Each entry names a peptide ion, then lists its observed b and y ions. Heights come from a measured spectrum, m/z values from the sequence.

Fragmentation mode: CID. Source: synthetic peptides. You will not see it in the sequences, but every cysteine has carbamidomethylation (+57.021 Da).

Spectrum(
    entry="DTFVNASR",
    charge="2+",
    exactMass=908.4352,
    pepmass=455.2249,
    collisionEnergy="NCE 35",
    peaks=[
    (175.119,3,"y1+"),
    (217.082,28,"b2+"),
    (262.151,14,"y2+"),
    (333.188,13,"y3+"),
    (347.188,62,"y6++"),
    (364.150,27,"b3+"),
    (397.711,4,"y7++"),
    (447.231,100,"y4+"),
    (463.219,13,"b4+"),
    (546.299,77,"y5+"),
    (577.262,5,"b5+"),
    (648.299,8,"b6+"),
    (693.368,90,"y6+"),
    (735.331,2,"b7+")
]
)

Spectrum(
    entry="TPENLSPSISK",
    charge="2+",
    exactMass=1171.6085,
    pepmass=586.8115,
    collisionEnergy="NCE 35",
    peaks=[
    (199.108,8,"b2+"),
    (234.145,15,"y2+"),
    (266.160,2,"y5++"),
    (309.676,9,"y6++"),
    (328.150,7,"b3+"),
    (347.229,6,"y3+"),
    (434.261,3,"y4+"),
    (442.193,15,"b4+"),
    (487.761,3,"y9++"),
    (531.314,67,"y5+"),
    (536.288,100,"y10++"),
    (555.277,29,"b5+"),
    (618.346,99,"y6+"),
    (642.309,11,"b6+"),
    (731.430,29,"y7+"),
    (826.394,3,"b8+"),
    (845.473,39,"y8+"),
    (939.478,11,"b9+"),
    (974.515,34,"y9+"),
    (1026.510,6,"b10+"),
    (1071.568,2,"y10+")
]
)

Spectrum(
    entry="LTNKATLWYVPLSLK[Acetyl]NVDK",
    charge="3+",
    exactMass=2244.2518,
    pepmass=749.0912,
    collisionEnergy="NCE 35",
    peaks=[
    (262.140,3,"y2+"),
    (361.208,1,"y3+"),
    (423.240,2,"y7++"),
    (457.277,4,"b4+"),
    (464.766,1,"b8++"),
    (475.251,12,"y4+"),
    (528.314,73,"b5+"),
    (546.298,16,"b9++"),
    (577.843,17,"y10++"),
    (595.832,28,"b10++"),
    (629.362,4,"b6+"),
    (644.358,2,"b11++"),
    (645.357,17,"y5+"),
    (659.374,3,"y11++"),
    (700.900,4,"b12++"),
    (742.446,3,"b7+"),
    (758.441,8,"y6+"),
    (800.958,6,"b14++"),
    (808.956,1,"y13++"),
    (845.473,17,"y7+"),
    (886.011,14,"b15++"),
    (928.525,8,"b8+"),
    (943.033,4,"b16++"),
    (958.557,4,"y8+"),
    (959.046,2,"y16++"),
    (992.567,21,"b17++"),
    (1016.067,1,"y17++"),
    (1050.080,17,"b18++"),
    (1055.609,100,"y9+"),
    (1091.588,16,"b9+"),
    (1154.678,4,"y10+"),
    (1190.657,40,"b10+"),
    (1317.741,1,"y11+")
]
)

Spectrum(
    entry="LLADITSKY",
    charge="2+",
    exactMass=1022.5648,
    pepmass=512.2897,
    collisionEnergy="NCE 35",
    peaks=[
    (182.081,17,"y1+"),
    (227.175,31,"b2+"),
    (249.632,2,"y4++"),
    (298.213,6,"b3+"),
    (310.176,3,"y2+"),
    (397.208,8,"y3+"),
    (399.206,1,"y7++"),
    (413.239,11,"b4+"),
    (421.753,10,"b8++"),
    (455.748,2,"y8++"),
    (498.256,24,"y4+"),
    (526.324,12,"b5+"),
    (611.340,9,"y5+"),
    (627.371,5,"b6+"),
    (714.403,6,"b7+"),
    (726.367,17,"y6+"),
    (797.404,100,"y7+"),
    (842.498,44,"b8+"),
    (910.488,5,"y8+")
]
)

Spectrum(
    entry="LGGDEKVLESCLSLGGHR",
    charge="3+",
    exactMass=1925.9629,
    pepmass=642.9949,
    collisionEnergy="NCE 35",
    peaks=[
    (228.134,2,"b3+"),
    (270.156,3,"y5++"),
    (312.178,4,"y2+"),
    (313.672,7,"y6++"),
    (343.161,8,"b4+"),
    (369.199,11,"y3+"),
    (370.214,8,"y7++"),
    (406.729,1,"b8++"),
    (426.221,90,"y4+"),
    (450.229,6,"y8++"),
    (471.251,6,"b9++"),
    (472.204,5,"b5+"),
    (493.745,11,"y9++"),
    (514.767,9,"b10++"),
    (539.305,38,"y5+"),
    (558.267,9,"y10++"),
    (594.782,9,"b11++"),
    (600.299,10,"b6+"),
    (614.809,11,"y11++"),
    (626.337,100,"y6+"),
    (651.324,2,"b12++"),
    (664.343,6,"y12++"),
    (694.840,13,"b13++"),
    (699.367,9,"b7+"),
    (728.390,12,"y13++"),
    (739.421,24,"y7+"),
    (751.382,4,"b14++"),
    (779.893,2,"b15++"),
    (792.912,12,"y14++"),
    (808.403,2,"b16++"),
    (812.451,10,"b8+"),
    (850.425,3,"y15++"),
    (876.933,15,"b17++"),
    (878.936,19,"y16++"),
    (899.452,16,"y8+"),
    (907.447,27,"y17++"),
    (941.494,16,"b9+"),
    (986.484,7,"y9+"),
    (1028.526,5,"b10+"),
    (1115.526,2,"y10+"),
    (1188.557,7,"b11+"),
    (1301.641,4,"b12+"),
    (1388.673,2,"b13+")
]
)

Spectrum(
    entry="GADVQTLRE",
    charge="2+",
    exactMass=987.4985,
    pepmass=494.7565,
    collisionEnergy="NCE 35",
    peaks=[
    (148.060,20,"y1+"),
    (244.093,17,"b3+"),
    (304.162,30,"y2+"),
    (343.161,33,"b4+"),
    (373.214,7,"y6++"),
    (417.246,20,"y3+"),
    (421.230,93,"b8++"),
    (430.727,20,"y7++"),
    (466.246,17,"y8++"),
    (471.220,30,"b5+"),
    (518.293,43,"y4+"),
    (572.267,10,"b6+"),
    (646.352,70,"y5+"),
    (685.352,20,"b7+"),
    (745.420,20,"y6+"),
    (841.453,100,"b8+"),
    (860.447,10,"y7+")
]
)

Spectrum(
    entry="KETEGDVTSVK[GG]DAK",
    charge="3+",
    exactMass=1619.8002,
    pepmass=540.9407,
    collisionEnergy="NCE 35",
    peaks=[
    (218.150,51,"y2+"),
    (244.621,3,"b4++"),
    (258.145,2,"b2+"),
    (330.645,2,"b6++"),
    (333.177,15,"y3+"),
    (337.695,8,"y5++"),
    (359.193,4,"b3+"),
    (380.180,5,"b7++"),
    (381.211,26,"y6++"),
    (430.703,45,"b8++"),
    (431.735,45,"y7++"),
    (474.219,2,"b9++"),
    (481.269,35,"y8++"),
    (488.235,6,"b4+"),
    (523.754,27,"b10++"),
    (545.257,10,"b5+"),
    (575.315,72,"y4+"),
    (631.815,49,"y11++"),
    (644.823,33,"b11++"),
    (660.284,42,"b6+"),
    (674.383,34,"y5+"),
    (682.339,12,"y12++"),
    (702.336,100,"b12++"),
    (737.855,34,"b13++"),
    (746.860,24,"y13++"),
    (759.352,40,"b7+"),
    (761.415,54,"y6+"),
    (860.400,20,"b8+"),
    (862.463,25,"y7+"),
    (947.432,12,"b9+"),
    (1046.500,12,"b10+")
]
)

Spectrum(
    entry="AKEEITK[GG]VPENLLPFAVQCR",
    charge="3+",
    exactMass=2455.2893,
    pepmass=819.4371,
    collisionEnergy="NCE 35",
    peaks=[
    (439.221,17,"y7++"),
    (463.208,3,"y3+"),
    (495.763,2,"y8++"),
    (507.285,1,"b8++"),
    (555.811,1,"b9++"),
    (562.277,5,"y4+"),
    (571.309,5,"b5+"),
    (620.333,1,"b10++"),
    (633.314,7,"y5+"),
    (672.356,4,"b6+"),
    (673.848,2,"y11++"),
    (677.354,2,"b11++"),
    (722.374,19,"y12++"),
    (733.896,12,"b12++"),
    (771.909,7,"y13++"),
    (780.382,5,"y6+"),
    (790.438,58,"b13++"),
    (838.965,2,"b14++"),
    (877.435,100,"y7+"),
    (892.977,2,"y14++"),
    (912.499,2,"b15++"),
    (914.494,4,"b7+"),
    (943.501,4,"y15++"),
    (948.017,5,"b16++"),
    (990.519,9,"y8+"),
    (997.552,5,"b17++"),
    (1000.043,2,"y16++"),
    (1013.563,18,"b8+"),
    (1061.581,2,"b18++"),
    (1064.565,2,"y17++"),
    (1103.603,2,"y9+"),
    (1129.086,3,"y18++"),
    (1141.596,1,"b19++"),
    (1217.646,1,"y10+"),
    (1239.658,1,"b10+"),
    (1443.741,1,"y12+"),
    (1579.869,5,"b13+")
]
)

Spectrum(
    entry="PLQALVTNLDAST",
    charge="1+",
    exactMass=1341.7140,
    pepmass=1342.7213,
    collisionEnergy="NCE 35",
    peaks=[
    (393.162,2,"y4+"),
    (410.240,4,"b4+"),
    (506.246,3,"y5+"),
    (523.324,18,"b5+"),
    (620.289,2,"y6+"),
    (622.392,38,"b6+"),
    (721.336,4,"y7+"),
    (723.440,23,"b7+"),
    (820.405,15,"y8+"),
    (837.483,19,"b8+"),
    (933.489,31,"y9+"),
    (950.567,76,"b9+"),
    (1004.526,5,"y10+"),
    (1065.594,68,"b10+"),
    (1132.584,6,"y11+"),
    (1136.631,95,"b11+"),
    (1223.663,100,"b12+")
]
)

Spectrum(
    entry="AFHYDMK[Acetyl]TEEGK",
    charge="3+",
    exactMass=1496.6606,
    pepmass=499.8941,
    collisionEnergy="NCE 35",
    peaks=[
    (147.113,1,"y1+"),
    (204.134,9,"y2+"),
    (219.113,2,"b2+"),
    (282.137,11,"y5++"),
    (317.635,3,"b5++"),
    (333.177,4,"y3+"),
    (356.172,4,"b3+"),
    (367.190,24,"y6++"),
    (383.155,9,"b6++"),
    (432.710,16,"y7++"),
    (462.219,23,"y4+"),
    (468.208,80,"b7++"),
    (490.224,4,"y8++"),
    (519.235,16,"b4+"),
    (563.267,100,"y5+"),
    (571.755,2,"y9++"),
    (583.253,5,"b9++"),
    (634.262,12,"b5+"),
    (640.285,2,"y10++"),
    (647.774,10,"b10++"),
    (676.285,4,"b11++"),
    (733.373,11,"y6+"),
    (765.302,12,"b6+"),
    (935.408,6,"b7+")
]
)